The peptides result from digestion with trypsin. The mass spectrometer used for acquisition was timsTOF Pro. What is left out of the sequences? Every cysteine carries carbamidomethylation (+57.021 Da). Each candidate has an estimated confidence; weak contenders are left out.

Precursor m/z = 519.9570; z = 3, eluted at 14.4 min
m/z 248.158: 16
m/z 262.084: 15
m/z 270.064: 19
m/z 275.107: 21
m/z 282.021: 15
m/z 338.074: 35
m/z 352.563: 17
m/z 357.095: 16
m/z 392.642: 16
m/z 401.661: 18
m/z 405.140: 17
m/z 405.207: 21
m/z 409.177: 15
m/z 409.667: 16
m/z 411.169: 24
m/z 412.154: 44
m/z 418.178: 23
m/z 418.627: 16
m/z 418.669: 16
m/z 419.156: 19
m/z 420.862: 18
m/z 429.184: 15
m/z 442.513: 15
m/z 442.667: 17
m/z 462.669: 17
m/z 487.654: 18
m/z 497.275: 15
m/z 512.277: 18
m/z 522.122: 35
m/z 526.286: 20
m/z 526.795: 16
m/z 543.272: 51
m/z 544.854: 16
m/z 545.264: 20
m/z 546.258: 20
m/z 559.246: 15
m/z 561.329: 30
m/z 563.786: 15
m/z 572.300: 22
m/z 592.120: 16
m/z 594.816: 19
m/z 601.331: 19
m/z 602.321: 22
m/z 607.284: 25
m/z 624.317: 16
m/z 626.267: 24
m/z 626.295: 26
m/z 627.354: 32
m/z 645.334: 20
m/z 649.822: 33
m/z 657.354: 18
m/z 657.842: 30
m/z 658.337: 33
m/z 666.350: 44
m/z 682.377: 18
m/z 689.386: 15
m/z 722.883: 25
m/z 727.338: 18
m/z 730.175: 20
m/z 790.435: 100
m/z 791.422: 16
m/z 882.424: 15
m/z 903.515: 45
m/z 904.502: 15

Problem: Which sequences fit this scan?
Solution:
1. LIQYHLTQQTKGK (0.99)

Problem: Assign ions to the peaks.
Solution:
ion	m/z
int. IQY	405.207
int. QYH	429.184
y(9)-17(2+)	512.277
y(5)	561.329
y(10)(2+)	602.321
y(11)-17(2+)	657.842
y(11)(2+)	666.350
y(6)	689.386
y(7)	790.435
y(8)	903.515

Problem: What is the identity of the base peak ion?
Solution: Identity of m/z 790.435: y(7) - the last 7 residues (TQQTKGK), charge 1+.